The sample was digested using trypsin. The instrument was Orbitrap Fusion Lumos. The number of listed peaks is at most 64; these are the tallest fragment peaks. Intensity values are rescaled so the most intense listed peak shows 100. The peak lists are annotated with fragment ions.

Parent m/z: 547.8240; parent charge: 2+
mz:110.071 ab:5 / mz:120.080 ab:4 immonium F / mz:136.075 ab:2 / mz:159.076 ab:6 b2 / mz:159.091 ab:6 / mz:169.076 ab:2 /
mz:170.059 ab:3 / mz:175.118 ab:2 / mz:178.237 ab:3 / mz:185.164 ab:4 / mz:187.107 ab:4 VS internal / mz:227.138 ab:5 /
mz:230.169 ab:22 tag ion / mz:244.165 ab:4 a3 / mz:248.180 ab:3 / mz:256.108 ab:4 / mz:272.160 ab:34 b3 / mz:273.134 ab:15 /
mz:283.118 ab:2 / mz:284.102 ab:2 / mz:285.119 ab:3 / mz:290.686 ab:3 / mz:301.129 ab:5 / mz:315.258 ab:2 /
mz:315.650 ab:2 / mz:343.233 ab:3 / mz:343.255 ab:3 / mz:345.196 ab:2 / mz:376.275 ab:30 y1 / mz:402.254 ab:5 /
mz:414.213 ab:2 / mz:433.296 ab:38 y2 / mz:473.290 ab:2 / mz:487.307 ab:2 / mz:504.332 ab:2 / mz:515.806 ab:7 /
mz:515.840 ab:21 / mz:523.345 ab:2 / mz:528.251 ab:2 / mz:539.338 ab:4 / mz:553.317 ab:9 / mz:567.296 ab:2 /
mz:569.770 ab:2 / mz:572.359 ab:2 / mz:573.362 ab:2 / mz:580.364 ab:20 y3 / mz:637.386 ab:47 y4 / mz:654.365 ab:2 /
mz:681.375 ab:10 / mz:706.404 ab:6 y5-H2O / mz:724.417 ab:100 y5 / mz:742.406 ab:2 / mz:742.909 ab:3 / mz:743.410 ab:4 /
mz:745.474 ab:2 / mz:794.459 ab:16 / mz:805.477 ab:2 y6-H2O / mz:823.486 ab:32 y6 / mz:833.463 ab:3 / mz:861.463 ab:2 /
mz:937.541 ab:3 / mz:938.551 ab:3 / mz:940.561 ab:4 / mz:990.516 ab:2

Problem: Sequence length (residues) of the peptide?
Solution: 9 residues in total.

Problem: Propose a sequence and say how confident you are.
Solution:
1. TGIVSGFGK(+229.16): almost certain

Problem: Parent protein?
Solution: Coagulation factor X (F10, A0ABI7Y8P5), residues 361 to 369.